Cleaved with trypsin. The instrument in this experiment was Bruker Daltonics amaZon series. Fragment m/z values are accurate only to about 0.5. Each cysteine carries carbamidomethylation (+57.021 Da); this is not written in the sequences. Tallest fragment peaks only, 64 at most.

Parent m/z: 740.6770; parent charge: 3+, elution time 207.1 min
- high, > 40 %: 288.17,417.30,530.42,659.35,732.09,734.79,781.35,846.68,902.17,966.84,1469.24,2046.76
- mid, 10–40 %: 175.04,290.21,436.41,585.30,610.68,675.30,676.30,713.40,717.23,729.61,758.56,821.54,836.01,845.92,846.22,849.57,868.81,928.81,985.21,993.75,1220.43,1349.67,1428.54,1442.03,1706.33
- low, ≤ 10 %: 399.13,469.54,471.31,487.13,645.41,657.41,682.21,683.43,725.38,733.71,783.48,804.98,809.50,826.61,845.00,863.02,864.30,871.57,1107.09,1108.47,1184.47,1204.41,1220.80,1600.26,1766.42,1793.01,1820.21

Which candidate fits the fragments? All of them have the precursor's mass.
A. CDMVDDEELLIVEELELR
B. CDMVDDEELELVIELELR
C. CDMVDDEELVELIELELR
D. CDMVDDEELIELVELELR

Option D: CDMVDDEELIELVELELR.

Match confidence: confident, 99%
Peak annotations: 175.04 is y1+ | 288.17 is y2+ | 399.13 is y3-H2O+ | 417.30 is y3+ | 436.41 is y7++ | 530.42 is y4+ | 610.68 is b10++ | 659.35 is y5+ | 675.30 is b11++ | 732.09 is b12++ | 734.79 is parent-H2O+++ | 758.56 is y6+ | 781.35 is b13++ | 845.92 is b14++ | 871.57 is y7+ | 902.17 is b15++ | 966.84 is b16++ | 1220.43 is b10+ | 1349.67 is b11+